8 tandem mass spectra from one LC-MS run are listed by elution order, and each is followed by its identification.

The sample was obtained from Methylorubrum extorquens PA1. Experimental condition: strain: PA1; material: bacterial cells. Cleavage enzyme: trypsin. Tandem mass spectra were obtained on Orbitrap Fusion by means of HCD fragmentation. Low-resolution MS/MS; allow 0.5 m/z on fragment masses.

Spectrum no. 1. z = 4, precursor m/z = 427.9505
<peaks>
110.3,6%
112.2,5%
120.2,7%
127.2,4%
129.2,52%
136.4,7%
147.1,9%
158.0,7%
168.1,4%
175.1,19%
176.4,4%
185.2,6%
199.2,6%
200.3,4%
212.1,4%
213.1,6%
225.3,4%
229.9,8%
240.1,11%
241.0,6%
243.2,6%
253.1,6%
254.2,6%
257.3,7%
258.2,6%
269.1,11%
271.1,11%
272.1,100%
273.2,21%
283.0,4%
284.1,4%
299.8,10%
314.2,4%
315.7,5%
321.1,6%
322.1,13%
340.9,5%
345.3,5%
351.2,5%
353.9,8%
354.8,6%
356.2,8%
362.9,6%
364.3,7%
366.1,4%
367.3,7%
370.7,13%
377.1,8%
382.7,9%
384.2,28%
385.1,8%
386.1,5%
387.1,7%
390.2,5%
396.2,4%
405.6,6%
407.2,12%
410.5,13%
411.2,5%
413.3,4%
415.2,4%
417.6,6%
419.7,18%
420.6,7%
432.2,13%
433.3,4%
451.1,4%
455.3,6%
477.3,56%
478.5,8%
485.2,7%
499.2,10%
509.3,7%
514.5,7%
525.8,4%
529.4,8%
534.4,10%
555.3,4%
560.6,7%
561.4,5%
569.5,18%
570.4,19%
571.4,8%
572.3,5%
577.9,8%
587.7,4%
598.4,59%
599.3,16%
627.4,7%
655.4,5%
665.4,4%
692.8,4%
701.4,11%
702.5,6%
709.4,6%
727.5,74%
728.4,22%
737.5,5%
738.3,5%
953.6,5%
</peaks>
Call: RNIADMHDPSQGDPR
Posterior probability: 0.99
Matched intensity: 33%; Bond coverage: 9 of 14; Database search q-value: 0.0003; Observed mass: 1707.773 Da; Residues whose order the peaks leave open: R1-N2, D5-M6, P9-S10, Q11-D13
Interpreted peaks: y2 (272.1) | b8^2 (477.3) | a1 (129.2) | b3 (384.2) | y1 (175.1) | y10^2 or b5 (570.4) | b7^2 (419.7) | b10^2 (569.5) | b6 (701.4) | b2 (271.1) | b3 iso1 (385.1) | b6 iso1 (702.5) | b4 (455.3) | b8 (953.6)

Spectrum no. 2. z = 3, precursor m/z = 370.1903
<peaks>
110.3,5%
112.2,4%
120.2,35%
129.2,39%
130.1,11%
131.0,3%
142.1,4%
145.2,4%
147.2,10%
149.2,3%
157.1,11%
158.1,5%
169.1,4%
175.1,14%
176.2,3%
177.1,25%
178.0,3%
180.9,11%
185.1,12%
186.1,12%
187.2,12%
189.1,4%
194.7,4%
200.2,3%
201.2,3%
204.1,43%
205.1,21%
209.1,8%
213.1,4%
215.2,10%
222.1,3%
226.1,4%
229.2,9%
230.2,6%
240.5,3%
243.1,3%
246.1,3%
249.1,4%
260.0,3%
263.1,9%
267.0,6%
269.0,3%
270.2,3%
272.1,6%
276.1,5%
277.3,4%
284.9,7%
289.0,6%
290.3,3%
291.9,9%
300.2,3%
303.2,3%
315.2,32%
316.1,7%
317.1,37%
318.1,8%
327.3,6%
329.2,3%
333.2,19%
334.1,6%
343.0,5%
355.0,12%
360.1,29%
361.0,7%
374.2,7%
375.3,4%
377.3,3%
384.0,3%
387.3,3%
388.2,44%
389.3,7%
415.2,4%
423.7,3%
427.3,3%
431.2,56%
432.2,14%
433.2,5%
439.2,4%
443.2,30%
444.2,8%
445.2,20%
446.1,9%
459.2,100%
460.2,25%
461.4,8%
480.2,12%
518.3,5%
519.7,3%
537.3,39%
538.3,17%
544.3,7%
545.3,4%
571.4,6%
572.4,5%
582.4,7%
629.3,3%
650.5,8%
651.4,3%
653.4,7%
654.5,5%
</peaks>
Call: RC(cam)AALGFEGK
Posterior probability: 0.99
Matched intensity: 50%; Bond coverage: 8 of 9; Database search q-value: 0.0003; Observed mass: 1107.549 Da; Residues whose order the peaks leave open: R1-C2
Interpreted peaks: b4 (459.2) | a4 (431.2) | b3 (388.2) | y2 (204.1) | a1 or y1-H2O (129.2) | y5 (537.3) | b2 (317.1) | imm. F (120.2) | b6^2 (315.2) | a3 (360.1) | b4 iso1 (460.2) | y3 (333.2) | y5 iso1 (538.3) | y4 (480.2) | y1 (147.2) | b3 iso1 (389.3) | b6 (629.3)

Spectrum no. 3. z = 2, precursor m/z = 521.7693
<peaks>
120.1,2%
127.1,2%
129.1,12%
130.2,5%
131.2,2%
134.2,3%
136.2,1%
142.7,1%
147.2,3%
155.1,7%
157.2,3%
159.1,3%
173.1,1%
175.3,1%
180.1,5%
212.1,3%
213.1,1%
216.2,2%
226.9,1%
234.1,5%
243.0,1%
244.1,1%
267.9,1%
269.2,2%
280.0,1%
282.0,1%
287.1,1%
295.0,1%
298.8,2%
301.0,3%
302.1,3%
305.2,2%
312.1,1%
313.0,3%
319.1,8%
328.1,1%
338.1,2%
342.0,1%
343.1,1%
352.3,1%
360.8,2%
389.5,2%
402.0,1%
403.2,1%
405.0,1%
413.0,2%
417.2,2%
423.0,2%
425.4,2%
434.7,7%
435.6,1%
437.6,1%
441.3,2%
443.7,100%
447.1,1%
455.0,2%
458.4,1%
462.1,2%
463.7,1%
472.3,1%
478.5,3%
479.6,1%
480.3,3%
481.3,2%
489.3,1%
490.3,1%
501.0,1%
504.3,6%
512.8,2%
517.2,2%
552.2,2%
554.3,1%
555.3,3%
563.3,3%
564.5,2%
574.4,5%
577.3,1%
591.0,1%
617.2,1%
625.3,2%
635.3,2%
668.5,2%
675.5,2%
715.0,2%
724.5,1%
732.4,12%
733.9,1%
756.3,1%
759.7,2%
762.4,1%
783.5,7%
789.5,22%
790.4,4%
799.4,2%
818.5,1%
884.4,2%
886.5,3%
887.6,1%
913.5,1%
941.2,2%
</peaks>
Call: GVPGGTGPWSK
Posterior probability: 0.99
Matched intensity: 51%; Bond coverage: 6 of 10; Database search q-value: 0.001; Observed mass: 1041.524 Da; Residues whose order the peaks leave open: G1-V2, G5-T6, G7-W9
Interpreted peaks: y9^2 (443.7) | y8 (789.5) | y7 (732.4) | a2 or y1-H2O (129.1) | y5 (574.4) | y2 (234.1) | y8 iso1 (790.4) | y9 (886.5) | b2 (157.2) | y1 (147.2) | imm. W (159.1) | y2-H2O (216.2) | a6 (441.3) | p-H2O^2 (512.8) | y9 iso1 (887.6)

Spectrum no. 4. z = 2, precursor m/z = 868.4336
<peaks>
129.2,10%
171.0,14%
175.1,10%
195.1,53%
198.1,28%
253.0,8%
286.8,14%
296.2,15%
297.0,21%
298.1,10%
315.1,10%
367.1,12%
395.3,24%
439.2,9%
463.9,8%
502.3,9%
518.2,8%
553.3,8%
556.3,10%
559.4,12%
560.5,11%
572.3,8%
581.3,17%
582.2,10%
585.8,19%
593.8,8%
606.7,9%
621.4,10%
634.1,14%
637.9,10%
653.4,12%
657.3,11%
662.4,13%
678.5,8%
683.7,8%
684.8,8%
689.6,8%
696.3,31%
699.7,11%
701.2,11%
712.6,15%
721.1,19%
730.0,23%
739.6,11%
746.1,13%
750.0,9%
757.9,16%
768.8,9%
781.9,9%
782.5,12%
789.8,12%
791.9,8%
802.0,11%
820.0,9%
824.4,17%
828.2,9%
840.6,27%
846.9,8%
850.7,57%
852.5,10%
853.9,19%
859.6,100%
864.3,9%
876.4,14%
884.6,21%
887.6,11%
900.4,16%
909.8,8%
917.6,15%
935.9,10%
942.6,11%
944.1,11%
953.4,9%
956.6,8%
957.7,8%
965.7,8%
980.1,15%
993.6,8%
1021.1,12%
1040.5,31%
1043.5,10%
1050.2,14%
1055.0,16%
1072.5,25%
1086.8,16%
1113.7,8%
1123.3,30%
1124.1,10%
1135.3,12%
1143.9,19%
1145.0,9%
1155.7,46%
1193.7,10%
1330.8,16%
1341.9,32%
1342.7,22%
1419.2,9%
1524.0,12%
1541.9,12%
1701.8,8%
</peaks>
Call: HGTVSVDGVYTTGSTVR
Posterior probability: 0.99
Matched intensity: 30%; Bond coverage: 7 of 16; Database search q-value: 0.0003; Observed mass: 1734.853 Da; Residues whose order the peaks leave open: H1-G2, S5-V6, G8-V9, Y10-V16
Interpreted peaks: p-H2O^2 (859.6) | b2 (195.1) | y11 (1155.7) | y13 (1341.9) | b7 (696.3) | y10 (1040.5) | b4 (395.3) | y13 iso1 (1342.7) | y8 (884.6) | b6 (581.3) | b3 (296.2) | y15 (1541.9) | a4 (367.1) | b9 (852.5) | y1 (175.1) | y5-NH3 (502.3) | a6 (553.3) | b7-H2O (678.5)

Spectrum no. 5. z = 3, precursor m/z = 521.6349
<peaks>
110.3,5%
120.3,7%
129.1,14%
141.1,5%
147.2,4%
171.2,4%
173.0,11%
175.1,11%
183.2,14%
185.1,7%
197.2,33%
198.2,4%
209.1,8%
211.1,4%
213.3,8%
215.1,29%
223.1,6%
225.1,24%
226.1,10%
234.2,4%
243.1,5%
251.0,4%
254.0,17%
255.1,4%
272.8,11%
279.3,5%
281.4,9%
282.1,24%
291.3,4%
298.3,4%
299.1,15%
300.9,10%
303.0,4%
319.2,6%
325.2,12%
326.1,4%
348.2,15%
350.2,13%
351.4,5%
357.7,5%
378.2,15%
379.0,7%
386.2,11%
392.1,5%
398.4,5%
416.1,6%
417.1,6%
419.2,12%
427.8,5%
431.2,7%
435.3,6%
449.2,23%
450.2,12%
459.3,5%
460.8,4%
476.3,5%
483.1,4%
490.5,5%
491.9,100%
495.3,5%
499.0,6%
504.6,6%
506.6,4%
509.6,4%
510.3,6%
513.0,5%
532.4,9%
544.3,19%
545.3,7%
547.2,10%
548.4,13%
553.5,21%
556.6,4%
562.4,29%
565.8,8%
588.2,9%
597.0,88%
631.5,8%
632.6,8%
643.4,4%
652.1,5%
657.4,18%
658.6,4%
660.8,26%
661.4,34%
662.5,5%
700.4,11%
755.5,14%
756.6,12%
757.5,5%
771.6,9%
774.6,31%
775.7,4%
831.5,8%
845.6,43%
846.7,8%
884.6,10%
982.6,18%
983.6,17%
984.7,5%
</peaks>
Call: ELGAPIHALVLGTGSK
Posterior probability: 0.99
Matched intensity: 39%; Bond coverage: 12 of 15; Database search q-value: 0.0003; Observed mass: 1561.883 Da; Residues whose order the peaks leave open: E1-L2, G3-A4, G12-T13
Interpreted peaks: y10^2 (491.9) | y12^2 (597.0) | y9 (845.6) | y7 (661.4) | y8 (774.6) | y6 (562.4) | y14^2 (660.8) | y5 (449.2) | y10 (982.6) | y1-H2O (129.1) | y11^2 (548.4) | b9-H2O (884.6) | y9 iso1 (846.7) | imm. H (110.3) | y7 iso1 (662.5) | y1 (147.2) | y3 (291.3) | y7-H2O (643.4) | y8 iso1 (775.7) | y2 (234.2)

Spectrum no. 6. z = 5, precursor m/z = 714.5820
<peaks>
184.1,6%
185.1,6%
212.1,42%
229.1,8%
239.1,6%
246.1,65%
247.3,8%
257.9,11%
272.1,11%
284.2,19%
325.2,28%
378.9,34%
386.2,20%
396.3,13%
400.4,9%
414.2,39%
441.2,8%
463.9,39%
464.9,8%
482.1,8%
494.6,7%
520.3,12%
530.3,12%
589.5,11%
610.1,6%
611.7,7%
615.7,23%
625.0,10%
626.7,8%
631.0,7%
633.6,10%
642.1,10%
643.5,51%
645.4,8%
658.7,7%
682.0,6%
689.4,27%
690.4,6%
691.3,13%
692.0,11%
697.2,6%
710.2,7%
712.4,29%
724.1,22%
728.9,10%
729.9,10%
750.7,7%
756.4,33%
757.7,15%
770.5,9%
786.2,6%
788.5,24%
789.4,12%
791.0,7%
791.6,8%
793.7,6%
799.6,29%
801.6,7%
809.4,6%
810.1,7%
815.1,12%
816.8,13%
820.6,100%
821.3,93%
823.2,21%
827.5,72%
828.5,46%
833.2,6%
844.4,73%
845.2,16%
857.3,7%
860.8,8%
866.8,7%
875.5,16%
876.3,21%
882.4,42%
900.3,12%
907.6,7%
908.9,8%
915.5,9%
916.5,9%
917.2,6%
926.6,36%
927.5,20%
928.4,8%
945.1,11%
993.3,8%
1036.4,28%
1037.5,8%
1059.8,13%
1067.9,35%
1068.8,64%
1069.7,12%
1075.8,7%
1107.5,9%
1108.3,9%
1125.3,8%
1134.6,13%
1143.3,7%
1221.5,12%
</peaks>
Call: HGFTSLLAVIAPNLPC(cam)KPNTLM(ox)FNKVTINDAR
Posterior probability: 0.99
Matched intensity: 43%; Bond coverage: 14 of 31; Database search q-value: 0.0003; Observed mass: 3567.874 Da; Residues whose order the peaks leave open: H1-S5, P12-L14, P15-K17, P18-M22, F23-N24, T27-D30, A31-R32
Interpreted peaks: y21^3 (820.6) | y22^3 (844.4) | b8 (827.5) | y2 (246.1) | b6 (643.5) | b8 iso1 (828.5) | b8^2 (414.2) | b9^2 (463.9) | b9 (926.6) | y18^2 (1067.9) | b7^2 (378.9) | b7 (756.4) | y6 (689.4) | y7 (788.5) | b9 iso1 (927.5) | y15^2 (875.5) | y7 iso1 (789.4) | b10^2 (520.3) | b5 (530.3) | y10^2 (589.5) | y8 (916.5) | y2-NH3 (229.1) | b8-H2O (809.4) | y6 iso1 (690.4)

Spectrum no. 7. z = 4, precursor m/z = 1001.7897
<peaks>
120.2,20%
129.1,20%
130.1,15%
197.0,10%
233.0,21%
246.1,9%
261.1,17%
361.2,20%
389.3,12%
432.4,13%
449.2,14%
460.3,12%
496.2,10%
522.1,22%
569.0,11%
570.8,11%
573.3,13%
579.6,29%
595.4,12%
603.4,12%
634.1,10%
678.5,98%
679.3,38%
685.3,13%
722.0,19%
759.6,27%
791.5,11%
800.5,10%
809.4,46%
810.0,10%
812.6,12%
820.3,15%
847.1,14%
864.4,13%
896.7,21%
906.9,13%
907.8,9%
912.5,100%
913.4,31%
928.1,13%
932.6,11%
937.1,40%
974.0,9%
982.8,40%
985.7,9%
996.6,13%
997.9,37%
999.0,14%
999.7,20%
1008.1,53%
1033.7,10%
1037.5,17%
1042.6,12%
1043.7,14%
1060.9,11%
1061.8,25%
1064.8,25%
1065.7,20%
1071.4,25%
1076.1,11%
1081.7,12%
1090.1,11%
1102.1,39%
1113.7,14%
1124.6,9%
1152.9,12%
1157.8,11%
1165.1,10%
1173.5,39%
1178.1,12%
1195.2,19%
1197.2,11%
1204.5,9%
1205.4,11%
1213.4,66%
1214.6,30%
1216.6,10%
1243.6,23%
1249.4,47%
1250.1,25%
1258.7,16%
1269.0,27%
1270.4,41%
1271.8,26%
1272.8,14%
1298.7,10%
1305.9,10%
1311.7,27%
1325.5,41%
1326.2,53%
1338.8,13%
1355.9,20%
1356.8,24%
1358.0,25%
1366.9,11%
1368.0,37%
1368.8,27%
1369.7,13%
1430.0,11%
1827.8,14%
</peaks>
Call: IFAGVDVTKEPIPVLPTVHYNMGGIPTNFHGEVLTLK
Posterior probability: 0.98
Matched intensity: 34%; Bond coverage: 15 of 36; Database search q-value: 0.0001; Observed mass: 4003.130 Da; Residues whose order the peaks leave open: I1-F2, A3-G4, V5-D6, V7-I12, P13-V14, P16-V18, H19-G24, T27-N28, G31-E32, V33-L34, T35-K37
Interpreted peaks: y25^3 (912.5) | y12^2 (678.5) | y22^2 (1213.4) | y22^3 (809.4) | b25^2 (1325.5) | y25^2 (1368.0) | b11^2 or y10^2 (579.6) | y7 (759.6) | b24^2 (1269.0) | y19^2 (1064.8) | y8 (896.7) | imm. F (120.2) | y3 (361.2) | y1-H2O (129.1) | y12 (1355.9) | b2 (261.1) | y11 (1258.7) | y23^3 (847.1) | y9 (1043.7) | y12-NH3 (1338.8) | y5 (573.3) | b4 (389.3) | b6 (603.4) | b10-H2O (1042.6) | y10 or b11 (1157.8)

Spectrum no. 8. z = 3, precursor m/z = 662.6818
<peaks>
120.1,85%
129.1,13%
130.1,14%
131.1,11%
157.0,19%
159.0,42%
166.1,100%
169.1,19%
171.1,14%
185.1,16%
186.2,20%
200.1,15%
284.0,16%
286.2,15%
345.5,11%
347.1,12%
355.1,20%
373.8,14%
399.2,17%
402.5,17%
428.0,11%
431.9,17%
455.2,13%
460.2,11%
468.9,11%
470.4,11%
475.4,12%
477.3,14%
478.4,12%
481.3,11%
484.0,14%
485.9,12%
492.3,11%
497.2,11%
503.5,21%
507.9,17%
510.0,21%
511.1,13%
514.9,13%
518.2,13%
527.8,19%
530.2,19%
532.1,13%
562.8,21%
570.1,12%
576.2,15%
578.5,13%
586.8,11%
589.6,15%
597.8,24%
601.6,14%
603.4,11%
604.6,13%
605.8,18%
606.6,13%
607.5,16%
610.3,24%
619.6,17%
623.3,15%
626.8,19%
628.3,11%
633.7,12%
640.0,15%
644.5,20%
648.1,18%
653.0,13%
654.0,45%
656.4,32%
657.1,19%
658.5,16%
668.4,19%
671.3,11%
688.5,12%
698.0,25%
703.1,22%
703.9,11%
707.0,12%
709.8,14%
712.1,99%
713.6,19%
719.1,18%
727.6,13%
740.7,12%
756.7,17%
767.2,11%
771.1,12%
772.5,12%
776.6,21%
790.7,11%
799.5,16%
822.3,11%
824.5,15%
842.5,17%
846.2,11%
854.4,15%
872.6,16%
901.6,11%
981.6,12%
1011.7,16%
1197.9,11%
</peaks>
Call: VPAADTIRLDANGQIDGLF
Posterior probability: 0.95
Matched intensity: 22%; Bond coverage: 7 of 18; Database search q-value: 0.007; Observed mass: 1985.024 Da; Residues whose order the peaks leave open: V1-D5, T6-I7, R8-N12, I15-G17
Interpreted peaks: y1 (166.1) | b14^2 (712.1) | imm. F (120.1) | b7 (668.4) | a2 (169.1) | b13^2 (648.1) | b12^2 (619.6) | b17^2 (854.4) | b8 or y15^2 (824.5) | y14^2 (767.2)